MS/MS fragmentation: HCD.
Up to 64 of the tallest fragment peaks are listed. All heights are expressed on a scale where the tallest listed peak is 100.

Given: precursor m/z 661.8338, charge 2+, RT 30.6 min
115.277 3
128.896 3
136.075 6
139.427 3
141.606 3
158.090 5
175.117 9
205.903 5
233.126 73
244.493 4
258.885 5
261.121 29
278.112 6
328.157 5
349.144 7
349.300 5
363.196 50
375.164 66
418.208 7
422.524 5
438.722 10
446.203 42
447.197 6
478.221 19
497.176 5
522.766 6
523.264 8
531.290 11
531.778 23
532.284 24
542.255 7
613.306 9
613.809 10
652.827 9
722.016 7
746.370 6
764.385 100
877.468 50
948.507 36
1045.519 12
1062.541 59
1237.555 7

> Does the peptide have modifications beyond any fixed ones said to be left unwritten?
None.

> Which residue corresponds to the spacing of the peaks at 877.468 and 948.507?
With a residue mass of 71.037, alanine (A) matches the gap of 71.039.

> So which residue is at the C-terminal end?
Arginine (R).

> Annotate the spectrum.
y1+ +R: 175.12
y3+ +ST: 363.20
y4+ +D: 478.22
y7+ +TGK: 764.39
y8+ +L: 877.47
y9+ +A: 948.51
y10+ +N: 1062.54
y10++: 531.78
y11++ +Y: 613.31
b2+ +PY: 261.12
b3+ +N: 375.16
b4+ +A: 446.20
y1-NH3+: 158.09
y7-H2O+: 746.37
y10-NH3+: 1045.52
y10-H2O++: 522.77
y10-NH3++: 523.26
b5-NH3+: 542.26
a2+: 233.13
a4+: 418.21
precursor-H2O++: 652.83
internal-YN: 278.11
imm(Y): 136.08
y10++ iso1: 532.28
y11++ iso1: 613.81

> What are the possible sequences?
PYNALTGKDSTR (prob. 99%)

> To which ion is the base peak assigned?
At m/z 764.385 the ion is y7+, which denotes the last 7 residues (TGKDSTR), charge 1+.

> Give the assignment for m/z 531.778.
That's y10++ at m/z 531.778, in other words the last 10 residues (NALTGKDSTR), charge 2+.

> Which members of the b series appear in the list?
b2, b3 and b4.